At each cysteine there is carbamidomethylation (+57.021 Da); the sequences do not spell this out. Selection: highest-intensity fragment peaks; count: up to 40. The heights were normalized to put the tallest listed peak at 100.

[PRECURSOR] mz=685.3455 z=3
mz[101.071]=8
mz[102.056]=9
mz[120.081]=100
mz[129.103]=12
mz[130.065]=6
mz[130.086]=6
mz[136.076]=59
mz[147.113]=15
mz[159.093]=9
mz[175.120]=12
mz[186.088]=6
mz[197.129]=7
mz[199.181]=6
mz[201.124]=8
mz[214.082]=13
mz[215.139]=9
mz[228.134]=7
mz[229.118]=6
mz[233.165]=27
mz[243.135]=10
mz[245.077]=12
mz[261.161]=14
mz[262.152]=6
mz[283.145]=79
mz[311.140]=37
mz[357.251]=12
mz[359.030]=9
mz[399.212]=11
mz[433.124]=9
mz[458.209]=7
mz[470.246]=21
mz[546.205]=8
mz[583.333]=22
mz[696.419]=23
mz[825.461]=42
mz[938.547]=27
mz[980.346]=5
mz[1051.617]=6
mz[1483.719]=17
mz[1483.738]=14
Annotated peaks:
y1 +R 175.120
y2 +S 262.152
y3 +H 399.212
y4 +A 470.246
y5 +L 583.333
y6 +I 696.419
y7 +E 825.461
y8 +L 938.547
y13 1483.738
b2 +FY 311.140
b3 +F 458.209
a2 283.145
int. IS 201.124
int. LE-CO 215.139
int. DL 229.118
int. FI-CO 233.165
int. LE 243.135
int. FI 261.161
int. SDDD 433.124
imm(E) 102.056
imm(F) 120.081
imm(Y) 136.076
Possible sequences: {"FYFISDDDLLEILAHSR": 0.99}
Mods: none | Mass error: -0.5 ppm | Explained intensity: 77% | Observed mass: 2053.015 Da | Order not shown by the fragments: F1-Y2, S5-L9

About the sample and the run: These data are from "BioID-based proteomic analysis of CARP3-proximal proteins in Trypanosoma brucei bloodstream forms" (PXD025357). Sample origin: Trypanosoma brucei. Recorded for this sample: material: cells; time: bloodstream form. The enzyme used for digestion was trypsin. Spectrometer: Q Exactive. Charge deconvolution was applied to those fragments whose charge was readable.